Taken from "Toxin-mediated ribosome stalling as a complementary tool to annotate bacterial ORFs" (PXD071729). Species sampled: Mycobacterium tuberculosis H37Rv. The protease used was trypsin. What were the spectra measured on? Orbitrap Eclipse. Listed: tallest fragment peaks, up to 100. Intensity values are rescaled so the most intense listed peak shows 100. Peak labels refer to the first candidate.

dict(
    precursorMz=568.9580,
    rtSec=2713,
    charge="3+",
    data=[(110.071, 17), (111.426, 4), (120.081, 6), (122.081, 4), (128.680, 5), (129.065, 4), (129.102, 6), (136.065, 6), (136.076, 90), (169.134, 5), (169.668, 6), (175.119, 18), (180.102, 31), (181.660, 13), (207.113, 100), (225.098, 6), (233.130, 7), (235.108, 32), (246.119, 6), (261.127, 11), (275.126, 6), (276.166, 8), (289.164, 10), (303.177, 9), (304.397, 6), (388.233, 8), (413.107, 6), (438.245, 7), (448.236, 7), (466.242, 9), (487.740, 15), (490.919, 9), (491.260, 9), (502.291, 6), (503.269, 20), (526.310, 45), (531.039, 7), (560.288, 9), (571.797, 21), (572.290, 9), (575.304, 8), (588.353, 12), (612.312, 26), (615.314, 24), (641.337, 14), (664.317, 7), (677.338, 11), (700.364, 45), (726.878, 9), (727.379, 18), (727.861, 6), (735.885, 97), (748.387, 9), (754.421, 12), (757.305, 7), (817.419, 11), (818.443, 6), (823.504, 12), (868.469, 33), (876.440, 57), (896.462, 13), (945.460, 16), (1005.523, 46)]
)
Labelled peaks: 175.119 (y1); 276.166 (y2); 526.310 (y4); 641.337 (y5); 754.421 (y6); 868.469 (y7); 1005.523 (y8); 503.269 (y8(2+)); 571.797 (y9(2+)); 615.314 (y10(2+)); 700.364 (y12(2+)); 735.885 (y13(2+)); 817.419 (y14(2+)); 235.108 (b2); 726.878 (y13-18(2+)); 727.379 (y13-17(2+)); 207.113 (a2); 129.065 (internal-AG); 225.098 (internal-SH); 275.126 (internal-HH); 110.071 (imm H); 136.076 (imm Y)
Sequence: AYAGLSHHNIDHLTR
Probability correct: 0.99
Modified residues: none
Formula: C74H113N25O22
Calculated mass: 1703.8492 Da
Error: +1.7 ppm
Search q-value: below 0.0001
From protein: Probable oxidoreductase (Rv0077c, O53622)
Protein positions: 163-177
Neutral mass: 1703.852 Da